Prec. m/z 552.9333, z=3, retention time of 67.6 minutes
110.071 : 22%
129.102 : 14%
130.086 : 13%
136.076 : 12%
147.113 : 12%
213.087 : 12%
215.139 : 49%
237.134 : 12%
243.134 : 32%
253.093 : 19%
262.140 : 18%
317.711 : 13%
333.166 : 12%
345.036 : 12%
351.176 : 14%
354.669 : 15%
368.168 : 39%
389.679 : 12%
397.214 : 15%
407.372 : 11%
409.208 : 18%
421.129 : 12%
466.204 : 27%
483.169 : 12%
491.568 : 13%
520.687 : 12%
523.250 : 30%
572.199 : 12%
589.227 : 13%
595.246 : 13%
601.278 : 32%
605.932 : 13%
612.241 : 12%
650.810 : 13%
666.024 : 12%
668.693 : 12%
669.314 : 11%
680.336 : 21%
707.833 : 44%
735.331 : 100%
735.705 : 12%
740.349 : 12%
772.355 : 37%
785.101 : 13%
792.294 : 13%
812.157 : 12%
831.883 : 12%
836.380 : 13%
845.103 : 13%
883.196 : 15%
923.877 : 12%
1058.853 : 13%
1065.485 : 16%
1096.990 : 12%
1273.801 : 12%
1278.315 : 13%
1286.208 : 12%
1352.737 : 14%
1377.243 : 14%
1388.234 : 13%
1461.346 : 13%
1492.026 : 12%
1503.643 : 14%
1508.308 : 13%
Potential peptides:
1. LENVHDLTPDNFDK	99%
Precursor mass error: -0.6 ppm; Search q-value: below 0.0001; Protein match: protein disulfide-isomerase (CHLRE_01g033550v5, A8HQT1); Protein positions: 31-44; Organism: Chlamydomonas reinhardtii; Measured neutral mass: 1655.778 Da
Fragment matches:
110.071 : 22% "immonium H"
129.102 : 14% "y1-H2O+"
130.086 : 13% "y1-NH3+"
136.076 : 12% "n/a"
147.113 : 12% "y1+"
213.087 : 12% "internal PD"
215.139 : 49% "a2+"
237.134 : 12% "internal VH"
243.134 : 32% "b2+"
253.093 : 19% "internal HD"
262.140 : 18% "y2+"
317.711 : 13% "n/a"
333.166 : 12% "n/a"
345.036 : 12% "n/a"
351.176 : 14% "internal NVH"
354.669 : 15% "b6++"
368.168 : 39% "y6++"
389.679 : 12% "n/a"
397.214 : 15% "n/a"
407.372 : 11% "n/a"
409.208 : 18% "y3+"
421.129 : 12% "n/a"
466.204 : 27% "internal NVHD"
483.169 : 12% "n/a"
491.568 : 13% "n/a"
520.687 : 12% "n/a"
523.250 : 30% "y4+"
572.199 : 12% "n/a"
589.227 : 13% "internal PDNFD"
595.246 : 13% "n/a"
601.278 : 32% "y10++"
605.932 : 13% "n/a"
612.241 : 12% "n/a"
650.810 : 13% "y11++"
666.024 : 12% "n/a"
668.693 : 12% "n/a"
669.314 : 11% "n/a"
680.336 : 21% "n/a"
707.833 : 44% "y12++"
735.331 : 100% "y6+"
735.705 : 12% "n/a"
740.349 : 12% "n/a"
772.355 : 37% "y13++"
785.101 : 13% "n/a"
792.294 : 13% "n/a"
812.157 : 12% "n/a"
831.883 : 12% "n/a"
836.380 : 13% "y7+"
845.103 : 13% "n/a"
883.196 : 15% "n/a"
923.877 : 12% "n/a"
1058.853 : 13% "n/a"
1065.485 : 16% "n/a"
1096.990 : 12% "n/a"
1273.801 : 12% "n/a"
1278.315 : 13% "n/a"
1286.208 : 12% "n/a"
1352.737 : 14% "n/a"
1377.243 : 14% "n/a"
1388.234 : 13% "n/a"
1461.346 : 13% "n/a"
1492.026 : 12% "n/a"
1503.643 : 14% "n/a"
1508.308 : 13% "n/a"

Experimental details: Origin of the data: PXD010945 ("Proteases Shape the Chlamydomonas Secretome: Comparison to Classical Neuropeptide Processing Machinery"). Taxonomy: Chlamydomonas reinhardtii. Recorded for this sample: material: soluble secretome of mating gametes; extract: SDS-PAGE gel slice, tryptic digest. Peptides were produced with trypsin as the protease. The instrument was Orbitrap Fusion.